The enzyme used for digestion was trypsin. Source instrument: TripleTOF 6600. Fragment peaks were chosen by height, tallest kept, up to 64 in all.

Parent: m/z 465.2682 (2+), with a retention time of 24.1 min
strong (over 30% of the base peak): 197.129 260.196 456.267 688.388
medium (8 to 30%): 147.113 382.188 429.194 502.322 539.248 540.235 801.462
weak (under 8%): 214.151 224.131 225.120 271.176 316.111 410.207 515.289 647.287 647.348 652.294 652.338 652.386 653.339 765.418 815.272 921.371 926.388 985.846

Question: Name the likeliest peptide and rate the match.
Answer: QLGEEILK (high, 98%)

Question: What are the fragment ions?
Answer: 147.113 -> y1, 214.151 -> a2, 225.120 -> b2-NH3, 260.196 -> y2, 271.176 -> a3, 316.111 -> GEE internal, 410.207 -> b4-H2O, 429.194 -> LGEE internal, 456.267 -> p-H2O++, 502.322 -> y4, 539.248 -> b5-H2O, 540.235 -> b5-NH3, 688.388 -> y6, 765.418 -> b7-H2O, 801.462 -> y7

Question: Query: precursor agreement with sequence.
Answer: theoretical_mz=465.2687; error=-1.2 ppm.